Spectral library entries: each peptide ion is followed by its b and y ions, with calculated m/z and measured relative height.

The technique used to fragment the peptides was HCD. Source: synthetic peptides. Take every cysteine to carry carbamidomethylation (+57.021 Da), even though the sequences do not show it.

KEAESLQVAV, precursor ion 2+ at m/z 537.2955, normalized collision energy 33
118.09 54.0 [y1]
189.12 85.0 [y2]
258.14 4.0 [b2]
288.19 6.0 [y3]
329.18 11.0 [b3]
329.67 10.0 [b6++]
393.70 31.0 [b7++]
443.24 10.0 [b8++]
458.22 9.0 [b4]
478.76 2.0 [b9++]
545.26 23.0 [b5]
658.34 41.0 [b6]
786.40 100.0 [b7]
885.47 39.0 [b8]
956.50 9.0 [b9]

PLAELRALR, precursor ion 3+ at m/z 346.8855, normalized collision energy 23
175.12 2.0 [y1]
211.14 5.0 [b2]
282.18 2.0 [b3]
314.72 21.0 [y5++]
359.24 1.0 [y3]
379.24 2.0 [y6++]
411.22 3.0 [b4]
414.76 74.0 [y7++]
471.30 100.0 [y8++]

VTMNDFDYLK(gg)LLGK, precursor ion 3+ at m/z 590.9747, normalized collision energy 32
147.11 15.0 [y1]
201.12 45.0 [b2]
204.13 100.0 [y2]
317.22 48.0 [y3]
336.72 2.0 [y5++]
393.27 6.0 [y6++]
430.30 55.0 [y4]
446.21 3.0 [b4]
474.80 7.0 [y7++]
561.23 11.0 [b5]
605.85 4.0 [y9++]
663.36 7.0 [y10++]
672.44 65.0 [y5]
708.30 1.0 [b6]
720.38 11.0 [y11++]
785.52 34.0 [y6]
785.90 9.0 [y12++]
823.33 9.0 [b7]
836.42 6.0 [y13++]
948.59 24.0 [y7]
986.39 2.0 [b8]
1063.61 30.0 [y8]
1210.68 15.0 [y9]
1325.71 13.0 [y10]
1439.75 11.0 [y11]

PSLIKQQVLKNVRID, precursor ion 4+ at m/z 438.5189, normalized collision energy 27
134.04 3.0 [y1]
185.09 7.6 [b2]
247.13 1.5 [y2]
298.18 10.6 [b3]
308.67 3.0 [y5++]
372.72 6.1 [y6++]
398.24 3.0 [b7++]
403.23 12.1 [y3]
411.26 10.6 [b4]
417.26 3.0 [b11+++]
429.26 6.1 [y7++]
447.61 6.1 [y11+++]
447.77 4.5 [b8++]
478.80 4.5 [y8++]
485.30 15.1 [y12+++]
502.30 18.2 [y4]
504.32 1.5 [b9++]
522.99 22.7 [y13+++]
539.36 3.0 [b5]
542.83 7.6 [y9++]
552.01 100.0 [y14+++]
568.36 4.5 [b10++]
606.86 9.1 [y10++]
616.34 31.8 [y5]
670.90 21.2 [y11++]
727.45 15.1 [y12++]
744.44 9.1 [y6]
857.52 4.5 [y7]
894.54 3.0 [b8]
1007.62 1.5 [b9]

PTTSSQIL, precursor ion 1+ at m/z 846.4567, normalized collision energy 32
132.10 14.0 [y1]
199.11 12.0 [b2]
245.19 14.0 [y2]
300.16 15.0 [b3]
387.19 50.0 [b4]
474.22 28.0 [b5]
602.28 100.0 [b6]
715.36 50.0 [b7]

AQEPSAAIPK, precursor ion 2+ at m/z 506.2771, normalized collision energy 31
147.11 5.0 [y1]
200.10 100.0 [b2]
244.17 58.0 [y2]
329.15 23.0 [b3]
342.21 14.0 [y7++]
357.25 9.0 [y3]
428.29 5.0 [y4]
499.32 3.0 [y5]
586.36 8.0 [y6]
655.30 2.0 [b7]
683.41 94.0 [y7]
768.39 2.0 [b8]
812.45 48.0 [y8]

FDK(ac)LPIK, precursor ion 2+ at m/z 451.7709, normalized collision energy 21
147.11 21.0 [y1]
260.20 6.0 [y2]
263.10 48.0 [b2]
320.72 7.0 [y5++]
322.18 1.0 [b5++]
357.25 52.0 [y3]
378.24 3.0 [y6++]
433.21 40.0 [b3]
470.33 27.0 [y4]
546.29 26.0 [b4]
640.44 100.0 [y5]
643.34 9.0 [b5]
755.47 95.0 [y6]

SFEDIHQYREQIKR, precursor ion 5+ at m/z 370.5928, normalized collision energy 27
175.12 15.0 [y1]
235.11 6.0 [b2]
303.21 8.0 [y2]
331.53 3.0 [y7+++]
374.21 6.0 [y8+++]
415.25 4.0 [y6++]
416.30 4.0 [y3]
419.90 100.0 [y9+++]
457.59 20.0 [y10+++]
495.94 33.0 [y11+++]
496.79 26.0 [y7++]
538.95 30.0 [y12+++]
560.81 53.0 [y8++]
629.34 35.0 [y9++]
673.40 3.0 [y5]
685.89 4.0 [y10++]

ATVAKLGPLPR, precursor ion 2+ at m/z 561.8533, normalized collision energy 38
173.09 23.0 [b2]
175.12 12.0 [y1]
272.16 17.0 [b3]
343.20 11.0 [b4]
390.76 12.0 [y7++]
426.27 7.0 [b9++]
475.81 3.0 [y9++]
482.31 20.0 [y4]
526.33 2.0 [y10++]
539.33 97.0 [y5]
584.38 8.0 [b6]
641.40 2.0 [b7]
652.41 100.0 [y6]
780.51 45.0 [y7]
851.55 61.0 [y8]
950.61 17.0 [y9]

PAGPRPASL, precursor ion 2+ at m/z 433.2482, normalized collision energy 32
132.10 9.0 [y1]
169.10 21.0 [b2]
219.13 6.0 [y2]
226.12 6.0 [b3]
240.14 1.0 [b5++]
324.18 2.0 [b7++]
367.70 3.0 [b8++]
387.22 6.0 [y4]
479.27 5.0 [b5]
543.32 2.0 [y5]
640.38 13.0 [y6]
647.36 5.0 [b7]
697.40 79.0 [y7]
734.39 6.0 [b8]
768.44 100.0 [y8]

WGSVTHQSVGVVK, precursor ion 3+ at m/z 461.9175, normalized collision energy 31
147.11 59.0 [y1]
173.13 3.0 [y3++]
244.11 3.0 [b2]
246.18 35.0 [y2]
334.66 8.0 [b6++]
345.25 2.0 [y3]
402.27 15.0 [y4]
427.25 34.0 [y8++]
477.77 28.0 [y9++]
501.34 10.0 [y5]
527.31 14.0 [y10++]
570.82 20.0 [y11++]
588.37 35.0 [y6]
599.33 100.0 [y12++]
716.43 34.0 [y7]
853.49 22.0 [y8]
954.54 14.0 [y9]
1039.50 4.0 [b10]

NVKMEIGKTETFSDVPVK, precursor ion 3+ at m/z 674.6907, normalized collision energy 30
147.11 47.0 [y1]
214.12 11.0 [b2]
246.18 9.0 [y2]
342.21 29.0 [b3]
343.23 100.0 [y3]
442.30 50.0 [y4]
473.25 12.0 [b4]
501.28 8.0 [b9++]
565.80 9.0 [b10++]
602.30 13.0 [b5]
616.32 15.0 [b11++]
644.36 25.0 [y6]
654.35 19.0 [y12++]
689.86 6.0 [b12++]
710.89 15.0 [y13++]
715.38 19.0 [b6]
772.40 9.0 [b7]
775.41 12.0 [y14++]
790.88 19.0 [b14++]
840.93 69.0 [y15++]
892.48 39.0 [y8]
900.50 8.0 [b8]
1021.52 21.0 [y9]
1122.57 31.0 [y10]
1307.68 5.0 [y12]

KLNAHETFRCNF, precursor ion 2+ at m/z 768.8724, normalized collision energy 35
166.09 7.0 [y1]
242.19 11.0 [b2]
280.13 4.0 [y2]
356.23 13.0 [b3]
427.27 16.0 [b4]
440.16 8.0 [y3]
549.30 5.0 [b9++]
555.74 54.0 [y8++]
564.33 24.0 [b5]
591.26 9.0 [y9++]
596.26 30.0 [y4]
629.31 5.0 [b10++]
648.28 26.0 [y10++]
686.33 13.0 [b11++]
693.37 11.0 [b6]
704.82 19.0 [y11++]
743.33 27.0 [y5]
794.42 3.0 [b7]
844.38 77.0 [y6]
941.48 4.0 [b8]
973.42 100.0 [y7]
1097.59 2.0 [b9]
1110.48 82.0 [y8]
1181.52 35.0 [y9]
1295.56 25.0 [y10]
1408.64 3.0 [y11]